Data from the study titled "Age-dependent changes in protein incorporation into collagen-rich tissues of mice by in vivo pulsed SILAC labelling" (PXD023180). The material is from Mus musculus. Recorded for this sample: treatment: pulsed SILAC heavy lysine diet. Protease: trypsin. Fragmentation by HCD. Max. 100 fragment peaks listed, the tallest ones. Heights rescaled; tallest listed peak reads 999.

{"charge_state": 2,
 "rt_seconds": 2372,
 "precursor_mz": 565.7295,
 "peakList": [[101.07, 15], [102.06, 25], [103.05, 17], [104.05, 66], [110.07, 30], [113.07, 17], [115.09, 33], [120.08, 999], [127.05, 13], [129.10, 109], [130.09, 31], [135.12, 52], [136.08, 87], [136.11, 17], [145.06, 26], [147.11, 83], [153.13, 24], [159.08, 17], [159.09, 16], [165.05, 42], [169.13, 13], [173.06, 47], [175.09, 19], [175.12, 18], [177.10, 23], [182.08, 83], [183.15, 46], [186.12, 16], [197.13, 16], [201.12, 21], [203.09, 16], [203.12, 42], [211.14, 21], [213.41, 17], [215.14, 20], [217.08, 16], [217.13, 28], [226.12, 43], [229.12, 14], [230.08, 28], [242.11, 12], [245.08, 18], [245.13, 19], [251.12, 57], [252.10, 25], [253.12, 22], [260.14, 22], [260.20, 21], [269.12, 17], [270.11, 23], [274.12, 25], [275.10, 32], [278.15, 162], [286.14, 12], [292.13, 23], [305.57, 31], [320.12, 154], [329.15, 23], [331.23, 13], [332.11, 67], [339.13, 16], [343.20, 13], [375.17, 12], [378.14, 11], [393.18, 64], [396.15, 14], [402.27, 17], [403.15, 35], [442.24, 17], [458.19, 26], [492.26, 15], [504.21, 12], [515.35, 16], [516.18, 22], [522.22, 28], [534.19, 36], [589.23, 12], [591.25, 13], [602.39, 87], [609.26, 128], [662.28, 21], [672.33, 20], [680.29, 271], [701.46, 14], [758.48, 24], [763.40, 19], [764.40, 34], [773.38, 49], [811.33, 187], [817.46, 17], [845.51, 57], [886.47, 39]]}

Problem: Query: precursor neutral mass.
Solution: Evaluating 2 × (m/z − 1.00728) gives 1129.444 Da.

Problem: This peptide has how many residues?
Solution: It contains 10 residues.

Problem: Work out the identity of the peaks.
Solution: 147.11: y_1, 278.15: y_2, 393.18: y_3, 522.22: y_4, 609.26: y_5, 680.29: y_6, 811.33: y_7, 173.06: b_2, 320.12: b_3, 129.10: y_1-H2O, 130.09: y_1-NH3, 260.14: y_2-H2O, 375.17: y_3-H2O, 504.21: y_4-H2O, 591.25: y_5-H2O, 662.28: y_6-H2O, 145.06: a_2, 292.13: a_3, 159.08: int. AS, 175.09: int. MA-CO, 203.09: int. MA, 217.08: int. SE, 245.08: int. ED, 332.11: int. SED, 403.15: int. ASED, 102.06: Imm-E, 104.05: Imm-M, 120.08: Imm-F

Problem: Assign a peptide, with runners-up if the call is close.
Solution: DGFMASEDMK
Posterior probability: 0.99